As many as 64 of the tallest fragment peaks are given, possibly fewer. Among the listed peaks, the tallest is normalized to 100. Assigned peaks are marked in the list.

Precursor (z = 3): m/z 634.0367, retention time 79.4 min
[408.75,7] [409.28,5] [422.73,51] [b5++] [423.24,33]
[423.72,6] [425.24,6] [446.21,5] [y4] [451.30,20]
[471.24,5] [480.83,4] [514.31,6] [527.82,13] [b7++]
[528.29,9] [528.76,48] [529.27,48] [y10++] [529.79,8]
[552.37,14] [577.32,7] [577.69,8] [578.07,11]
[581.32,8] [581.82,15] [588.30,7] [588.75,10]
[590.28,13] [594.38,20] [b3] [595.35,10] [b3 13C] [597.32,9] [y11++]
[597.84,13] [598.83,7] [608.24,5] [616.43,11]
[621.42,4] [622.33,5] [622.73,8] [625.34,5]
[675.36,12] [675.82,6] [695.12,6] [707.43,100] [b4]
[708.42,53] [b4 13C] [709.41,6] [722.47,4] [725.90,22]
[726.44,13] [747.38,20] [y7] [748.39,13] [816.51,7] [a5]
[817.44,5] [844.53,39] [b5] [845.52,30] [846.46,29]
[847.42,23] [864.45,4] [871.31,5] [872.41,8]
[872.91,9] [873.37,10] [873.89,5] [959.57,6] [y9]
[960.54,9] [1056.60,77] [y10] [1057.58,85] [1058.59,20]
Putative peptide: (+304.21)-AFALHPLVDSVTVAR, probability 0.99
Monoisotopic mass: 1899.0903 Da | Precursor mass error: -1.1 ppm | Explained intensity: 42%

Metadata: Organism(s): Streptomyces formicae. Conditions of this sample: material: whole-cell biomass; medium: SFM agar; time: 5 days growth. Proteins were cut into peptides with trypsin. The measurements used Orbitrap Eclipse as the mass spectrometer and CID for fragmentation. Fragments were measured at unit resolution, so match them within 0.5 m/z.